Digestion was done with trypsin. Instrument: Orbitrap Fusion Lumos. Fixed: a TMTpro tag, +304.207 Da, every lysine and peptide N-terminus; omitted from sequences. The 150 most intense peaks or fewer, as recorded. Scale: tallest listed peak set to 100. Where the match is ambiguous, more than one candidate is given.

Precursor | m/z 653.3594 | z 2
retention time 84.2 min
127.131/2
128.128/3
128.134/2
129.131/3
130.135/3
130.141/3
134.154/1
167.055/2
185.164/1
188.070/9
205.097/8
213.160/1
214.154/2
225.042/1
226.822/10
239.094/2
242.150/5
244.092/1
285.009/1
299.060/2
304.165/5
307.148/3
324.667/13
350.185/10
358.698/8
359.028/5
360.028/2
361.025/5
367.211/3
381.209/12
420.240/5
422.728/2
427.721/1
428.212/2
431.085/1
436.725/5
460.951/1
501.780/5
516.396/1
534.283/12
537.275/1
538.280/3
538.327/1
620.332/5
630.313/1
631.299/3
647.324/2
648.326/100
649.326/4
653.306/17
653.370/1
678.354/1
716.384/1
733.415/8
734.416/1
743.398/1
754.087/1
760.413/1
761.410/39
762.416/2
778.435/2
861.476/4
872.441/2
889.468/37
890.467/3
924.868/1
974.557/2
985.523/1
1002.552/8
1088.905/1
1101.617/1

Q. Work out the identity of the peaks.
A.
127.131	reporter ion
128.128	reporter ion
128.134	reporter ion
129.131	reporter ion
130.135	reporter ion
130.141	reporter ion
134.154	reporter ion
185.164	int(LV-CO)
205.097	y(1)
213.160	int(LV)
214.154	int(IQ-CO)
242.150	int(IQ)
304.165	y(2)
420.240	b(1)
534.283	b(2)
620.332	a(3)
630.313	b(3)-H2O
631.299	b(3)-NH3
648.326	b(3)
649.326	b(3)+i
733.415	a(4)
734.416	a(4)+i
743.398	b(4)-H2O
761.410	b(4)
762.416	b(4)+i
861.476	a(5)
872.441	b(5)-NH3
889.468	b(5)
890.467	b(5)+i
974.557	a(6)
985.523	b(6)-NH3
1002.552	b(6)
1101.617	b(7)

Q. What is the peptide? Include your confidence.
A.
#1 DNNIQLVW - 0.99

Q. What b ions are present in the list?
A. b1, b2, b3, b4, b5, b6 and b7.